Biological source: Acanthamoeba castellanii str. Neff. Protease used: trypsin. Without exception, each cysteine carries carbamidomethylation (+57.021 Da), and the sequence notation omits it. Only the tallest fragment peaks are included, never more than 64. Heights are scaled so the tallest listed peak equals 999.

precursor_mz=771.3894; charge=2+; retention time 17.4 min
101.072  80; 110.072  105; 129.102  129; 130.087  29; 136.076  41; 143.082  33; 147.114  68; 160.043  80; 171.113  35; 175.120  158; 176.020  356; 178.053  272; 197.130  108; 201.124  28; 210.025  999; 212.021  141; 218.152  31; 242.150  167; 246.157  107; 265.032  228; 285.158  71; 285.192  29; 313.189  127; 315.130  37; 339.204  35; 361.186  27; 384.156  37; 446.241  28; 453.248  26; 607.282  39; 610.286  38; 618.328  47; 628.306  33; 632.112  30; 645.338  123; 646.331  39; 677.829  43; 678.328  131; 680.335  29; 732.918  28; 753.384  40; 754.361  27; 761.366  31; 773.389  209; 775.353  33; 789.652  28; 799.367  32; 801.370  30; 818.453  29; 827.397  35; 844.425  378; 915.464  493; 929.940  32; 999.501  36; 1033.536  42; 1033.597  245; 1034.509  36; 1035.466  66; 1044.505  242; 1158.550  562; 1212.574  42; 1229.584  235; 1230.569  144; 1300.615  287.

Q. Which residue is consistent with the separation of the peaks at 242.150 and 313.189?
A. Between the peaks lies a gap of 71.039, matching alanine (A), for which the residue mass is 71.037.

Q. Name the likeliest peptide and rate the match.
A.
  AAVAANEAAQQAAEAR (0.99)

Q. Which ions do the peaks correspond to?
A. {"175.12": "y1", "246.16": "y2", "446.24": "y4", "645.34": "y6", "773.39": "y7", "844.43": "y8", "915.46": "y9", "1044.51": "y10", "1158.55": "y11", "1229.58": "y12", "1300.62": "y13", "143.08": "b2", "242.15": "b3", "313.19": "b4", "628.31": "y6-NH3", "827.40": "y8-NH3", "1212.57": "y12-NH3", "610.29": "b7-NH3", "680.34": "b8-H2O", "285.19": "a4", "171.11": "internal-AV", "315.13": "internal-ANE", "101.07": "Imm-Q"}

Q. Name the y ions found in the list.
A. y1, y2, y4, y6, y7, y8, y9, y10, y11, y12 and y13.

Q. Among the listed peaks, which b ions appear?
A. b2, b3 and b4.